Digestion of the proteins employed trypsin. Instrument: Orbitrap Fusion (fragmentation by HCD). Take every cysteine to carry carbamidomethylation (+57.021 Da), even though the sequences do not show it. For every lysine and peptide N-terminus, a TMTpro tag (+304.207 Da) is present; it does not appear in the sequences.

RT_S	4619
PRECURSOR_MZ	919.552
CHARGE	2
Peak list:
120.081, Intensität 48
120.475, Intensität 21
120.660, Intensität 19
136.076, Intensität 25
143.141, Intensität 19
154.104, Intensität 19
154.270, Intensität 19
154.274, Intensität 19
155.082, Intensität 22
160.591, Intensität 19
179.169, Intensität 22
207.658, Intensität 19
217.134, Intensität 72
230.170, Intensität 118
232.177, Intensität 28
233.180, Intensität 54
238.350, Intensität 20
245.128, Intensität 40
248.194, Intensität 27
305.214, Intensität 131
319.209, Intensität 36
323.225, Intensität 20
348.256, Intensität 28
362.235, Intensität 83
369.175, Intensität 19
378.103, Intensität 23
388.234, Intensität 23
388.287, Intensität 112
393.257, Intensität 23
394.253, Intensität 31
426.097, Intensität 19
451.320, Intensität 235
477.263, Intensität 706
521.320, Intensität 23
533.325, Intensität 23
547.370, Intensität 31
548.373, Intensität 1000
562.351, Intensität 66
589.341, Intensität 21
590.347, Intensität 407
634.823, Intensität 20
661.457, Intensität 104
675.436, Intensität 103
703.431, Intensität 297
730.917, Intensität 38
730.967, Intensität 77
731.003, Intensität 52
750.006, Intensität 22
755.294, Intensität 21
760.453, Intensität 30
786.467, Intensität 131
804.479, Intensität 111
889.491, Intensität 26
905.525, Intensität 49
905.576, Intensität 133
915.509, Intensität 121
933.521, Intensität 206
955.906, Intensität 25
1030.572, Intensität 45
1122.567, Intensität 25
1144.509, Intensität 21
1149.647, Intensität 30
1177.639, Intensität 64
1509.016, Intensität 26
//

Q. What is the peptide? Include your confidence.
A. GDLITEPFLPK
Match confidence: almost certain, 99%
Alternatives: none close

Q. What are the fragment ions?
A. 451.320 is y1, 548.373 is y2, 661.457 is y3, 905.576 is y5, 362.235 is b1, 477.263 is b2, 590.347 is b3, 703.431 is b4, 804.479 is b5, 933.521 is b6, 1030.572 is b7, 1177.639 is b8, 786.467 is b5-H2O, 915.509 is b6-H2O, 562.351 is a3, 675.436 is a4, 905.525 is a6, 1149.647 is a8, 217.134 is internal PF-CO, 245.128 is internal PF, 120.081 is F immonium, 305.214 is intact tag

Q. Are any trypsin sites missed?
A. It has none.

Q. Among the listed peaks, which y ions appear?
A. y1, y2, y3 and y5.

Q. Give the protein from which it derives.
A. Solute carrier family 35 member A2 (Slc35a2, A0A8I6G5I8), residues 377 to 387.